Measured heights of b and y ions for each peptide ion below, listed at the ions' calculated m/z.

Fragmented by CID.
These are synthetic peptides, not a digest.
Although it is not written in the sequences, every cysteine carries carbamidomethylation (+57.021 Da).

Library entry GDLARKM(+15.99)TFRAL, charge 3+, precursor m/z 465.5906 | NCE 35
mz=173.056 int=0.053 b2,
mz=286.140 int=0.053 b3,
mz=359.240 int=0.026 y3,
mz=377.699 int=0.026 y6^2,
mz=394.708 int=0.053 b7^2,
mz=441.747 int=0.053 y7^2,
mz=506.309 int=0.105 y4,
mz=513.278 int=0.053 b5,
mz=519.797 int=0.263 y8^2,
mz=555.316 int=0.948 y9^2,
mz=607.356 int=0.211 y5,
mz=611.858 int=1.000 y10^2,
mz=632.335 int=0.026 b11^2,
mz=641.373 int=0.184 b6,
mz=754.392 int=0.026 y6

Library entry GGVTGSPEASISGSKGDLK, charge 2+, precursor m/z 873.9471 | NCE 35
mz=260.197 int=0.100 y2,
mz=315.166 int=0.020 b4,
mz=372.188 int=0.020 b5,
mz=375.224 int=0.010 y3,
mz=432.245 int=0.070 y4,
mz=459.220 int=0.070 b6,
mz=531.793 int=0.020 y11^2,
mz=560.340 int=0.040 y5,
mz=644.841 int=0.260 y13^2,
mz=647.372 int=0.030 y6,
mz=685.315 int=0.030 b8,
mz=688.357 int=0.100 y14^2,
mz=704.394 int=0.130 y7,
mz=716.868 int=0.160 y15^2,
mz=744.352 int=0.020 b17^2,
mz=756.352 int=0.050 b9,
mz=767.391 int=0.400 y16^2,
mz=791.426 int=0.350 y8,
mz=800.894 int=0.040 b18^2,
mz=816.926 int=0.060 y17^2,
mz=843.384 int=0.030 b10,
mz=845.436 int=0.030 y18^2,
mz=904.510 int=0.100 y9,
mz=956.468 int=0.040 b11,
mz=991.542 int=0.230 y10,
mz=1043.500 int=0.020 b12,
mz=1062.579 int=0.200 y11,
mz=1100.522 int=0.010 b13,
mz=1187.554 int=0.010 b14,
mz=1191.622 int=0.060 y12,
mz=1288.674 int=1.000 y13,
mz=1315.649 int=0.050 b15,
mz=1372.670 int=0.020 b16,
mz=1375.706 int=0.090 y14,
mz=1432.728 int=0.120 y15,
mz=1487.697 int=0.520 b17,
mz=1533.776 int=0.030 y16,
mz=1600.781 int=0.040 b18

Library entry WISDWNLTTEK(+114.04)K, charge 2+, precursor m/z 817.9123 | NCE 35
mz=300.171 int=0.120 b2,
mz=387.203 int=0.060 b3,
mz=389.251 int=0.260 y2,
mz=474.261 int=0.010 y7^2,
mz=502.230 int=0.110 b4,
mz=518.293 int=0.090 y3,
mz=567.301 int=0.090 y8^2,
mz=619.341 int=0.280 y4,
mz=624.815 int=0.020 y9^2,
mz=668.331 int=0.690 y10^2,
mz=688.309 int=0.090 b5,
mz=720.389 int=0.590 y5,
mz=724.873 int=0.120 y11^2,
mz=744.859 int=0.040 b11^2,
mz=802.352 int=0.090 b6,
mz=833.473 int=0.240 y6,
mz=915.436 int=0.120 b7,
mz=947.516 int=0.430 y7,
mz=1016.484 int=0.050 b8,
mz=1117.531 int=0.030 b9,
mz=1133.595 int=0.360 y8,
mz=1246.574 int=0.040 b10,
mz=1248.622 int=0.160 y9,
mz=1335.654 int=1.000 y10,
mz=1448.738 int=0.020 y11,
mz=1488.712 int=0.090 b11

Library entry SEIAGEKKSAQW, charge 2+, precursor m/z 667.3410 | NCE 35
mz=205.097 int=0.020 y1,
mz=217.082 int=0.300 b2,
mz=330.166 int=0.300 b3,
mz=333.156 int=0.050 y2,
mz=401.203 int=0.110 b4,
mz=438.732 int=0.020 y7^2,
mz=458.225 int=0.030 b5,
mz=465.748 int=0.020 b9^2,
mz=467.243 int=0.100 y8^2,
mz=491.225 int=0.020 y4,
mz=501.267 int=0.040 b10^2,
mz=502.762 int=0.400 y9^2,
mz=559.304 int=1.000 y10^2,
mz=565.296 int=0.360 b11^2,
mz=587.267 int=0.070 b6,
mz=619.320 int=0.180 y5,
mz=623.825 int=0.060 y11^2,
mz=715.362 int=0.020 b7,
mz=747.415 int=0.300 y6,
mz=843.457 int=0.080 b8,
mz=876.457 int=0.060 y7,
mz=930.489 int=0.100 b9,
mz=933.479 int=0.480 y8,
mz=1001.526 int=0.120 b10,
mz=1004.516 int=0.330 y9,
mz=1117.600 int=0.070 y10,
mz=1129.585 int=0.040 b11